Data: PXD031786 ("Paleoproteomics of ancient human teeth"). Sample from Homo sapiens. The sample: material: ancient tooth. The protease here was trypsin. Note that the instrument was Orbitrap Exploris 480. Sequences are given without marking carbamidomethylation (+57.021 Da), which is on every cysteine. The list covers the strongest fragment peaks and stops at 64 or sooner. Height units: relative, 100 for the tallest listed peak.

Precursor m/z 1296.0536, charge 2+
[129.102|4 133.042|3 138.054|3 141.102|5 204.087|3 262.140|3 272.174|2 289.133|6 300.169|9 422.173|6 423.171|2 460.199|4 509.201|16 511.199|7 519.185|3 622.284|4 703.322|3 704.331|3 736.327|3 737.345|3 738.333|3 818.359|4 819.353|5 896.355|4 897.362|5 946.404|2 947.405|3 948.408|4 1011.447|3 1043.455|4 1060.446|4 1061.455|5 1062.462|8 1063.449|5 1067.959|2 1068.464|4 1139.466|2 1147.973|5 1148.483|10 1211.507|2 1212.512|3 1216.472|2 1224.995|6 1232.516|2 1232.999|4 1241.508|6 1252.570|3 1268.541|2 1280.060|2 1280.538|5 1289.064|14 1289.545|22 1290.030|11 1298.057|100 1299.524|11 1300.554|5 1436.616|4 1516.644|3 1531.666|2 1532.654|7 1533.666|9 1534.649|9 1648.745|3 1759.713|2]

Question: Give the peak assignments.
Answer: y2 +DK at 262.140, y3 +C at 422.173, y4 +S at 509.201, y5 +I at 622.284, y6 +N at 736.327, y7 +C at 896.355, y13 at 1531.666, b2 +IW at 300.169, b3 +C at 460.199, b5 +KD at 703.322, b6 +D at 818.359, b7 +Q at 946.404, b8 +N at 1060.446, y1-H2O at 129.102, y11-NH3 at 1280.538, a2 at 272.174, immonium C(cam) at 133.042, y7 iso1 at 897.362, b8 iso1 at 1061.455

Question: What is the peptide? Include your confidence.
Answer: IWCKDDQNPHSSNICNISCDK, probability 0.99